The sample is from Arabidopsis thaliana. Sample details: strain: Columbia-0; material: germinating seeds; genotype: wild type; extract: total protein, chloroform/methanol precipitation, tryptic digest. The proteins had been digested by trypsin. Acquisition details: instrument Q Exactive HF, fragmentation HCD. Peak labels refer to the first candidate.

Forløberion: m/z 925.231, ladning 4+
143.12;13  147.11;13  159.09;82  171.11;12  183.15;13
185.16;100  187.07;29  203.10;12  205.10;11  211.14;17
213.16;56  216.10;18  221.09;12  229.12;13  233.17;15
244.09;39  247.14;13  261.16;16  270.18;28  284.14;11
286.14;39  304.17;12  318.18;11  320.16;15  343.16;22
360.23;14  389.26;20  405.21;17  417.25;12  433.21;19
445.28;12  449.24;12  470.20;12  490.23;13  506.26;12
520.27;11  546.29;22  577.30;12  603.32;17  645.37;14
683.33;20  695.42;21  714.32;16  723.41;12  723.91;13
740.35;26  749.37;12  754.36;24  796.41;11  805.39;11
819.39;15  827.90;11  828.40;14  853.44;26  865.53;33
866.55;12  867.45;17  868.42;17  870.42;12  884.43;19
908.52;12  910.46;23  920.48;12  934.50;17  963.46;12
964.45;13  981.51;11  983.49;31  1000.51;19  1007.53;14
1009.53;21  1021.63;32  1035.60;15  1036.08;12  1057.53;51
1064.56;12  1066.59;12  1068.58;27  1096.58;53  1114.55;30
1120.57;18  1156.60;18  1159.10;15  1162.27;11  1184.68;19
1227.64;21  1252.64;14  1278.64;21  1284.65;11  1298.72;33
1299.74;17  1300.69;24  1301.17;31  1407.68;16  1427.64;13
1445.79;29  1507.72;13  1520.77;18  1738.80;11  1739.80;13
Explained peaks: 147.11 [y1], 159.09 [immonium W], 185.16 [a2], 213.16 [b2], 216.10 [internal GTG], 244.09 [internal DGA], 286.14 [internal GID], 304.17 [internal GVF], 405.21 [internal TGVF], 470.20 [internal PWGE], 603.32 [y6], 867.45 [y25^3], 870.42 [b8], 920.48 [p-H2O^4], 1000.51 [y20-H2O^2], 1009.53 [y20^2], 1120.57 [y11], 1159.10 [y23^2], 1162.27 [y33^3], 1278.64 [y13], 1300.69 [y25^2], 1407.68 [y14], 1520.77 [y15]
Candidate: IVSDRN[Deamidated]PSNLPWGELGIDLVIEGTGVFVDRDGAGK with an M+1 precursor (tentative); alternatively IVSDRNPSN[Deamidated]LPWGELGIDLVIEGTGVFVDRDGAGK with an M+1 precursor (doubtful); alternatively IVSDRN[Deamidated]PSN[Deamidated]LPWGELGIDLVIEGTGVFVDRDGAGK (doubtful)
Neutral mass: 3696.895 Da (M+1 peak)